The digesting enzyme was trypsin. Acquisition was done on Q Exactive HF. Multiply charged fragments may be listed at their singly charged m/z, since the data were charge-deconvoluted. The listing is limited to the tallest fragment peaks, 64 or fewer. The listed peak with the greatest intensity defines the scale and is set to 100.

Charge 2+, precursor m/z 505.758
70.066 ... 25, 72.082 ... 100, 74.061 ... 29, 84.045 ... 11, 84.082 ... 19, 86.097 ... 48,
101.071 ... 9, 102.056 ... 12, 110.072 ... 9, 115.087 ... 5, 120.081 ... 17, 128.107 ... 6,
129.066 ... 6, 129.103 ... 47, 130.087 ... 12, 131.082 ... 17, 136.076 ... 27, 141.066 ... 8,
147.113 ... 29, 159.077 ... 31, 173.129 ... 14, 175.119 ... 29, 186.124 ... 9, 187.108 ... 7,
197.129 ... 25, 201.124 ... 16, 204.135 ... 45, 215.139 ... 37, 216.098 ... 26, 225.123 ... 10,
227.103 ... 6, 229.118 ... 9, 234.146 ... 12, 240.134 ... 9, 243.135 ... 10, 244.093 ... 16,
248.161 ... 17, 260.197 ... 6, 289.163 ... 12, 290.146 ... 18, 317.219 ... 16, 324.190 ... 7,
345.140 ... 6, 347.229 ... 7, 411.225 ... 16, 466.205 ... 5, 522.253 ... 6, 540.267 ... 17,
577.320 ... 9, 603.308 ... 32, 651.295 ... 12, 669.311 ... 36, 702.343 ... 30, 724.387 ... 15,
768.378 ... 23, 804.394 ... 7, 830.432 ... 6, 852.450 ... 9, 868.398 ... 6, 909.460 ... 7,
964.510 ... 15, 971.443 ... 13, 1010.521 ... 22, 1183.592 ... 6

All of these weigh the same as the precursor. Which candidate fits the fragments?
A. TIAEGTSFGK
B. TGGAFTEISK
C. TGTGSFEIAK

B fits best. b and y ion matches: 4 for A, 10 for B and 4 for C.

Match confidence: 0.90
Annotated peaks:
- a1, 74.061
- E-18 immonium, 84.045
- K-17 immonium, 84.082
- L/I immonium, 86.097
- E immonium, 102.056
- F immonium, 120.081
- y1-18, 129.103
- y1-17, 130.087
- a2, 131.082
- b2-18, 141.066
- y1, 147.113
- b2, 159.077
- b3, 216.098
- y2, 234.146
- y5^2+, 289.163
- y3, 347.229
- y5, 577.320
- y6, 724.387
- y8, 852.450
- y9, 909.460
- precursor, 1010.521
Looks chimeric with: ELVEEYTK, charge 2, m/z 505.76; its peaks: b2 243.135, y2 248.161, y3 411.225, y4 540.267, y5 669.311, y6 768.378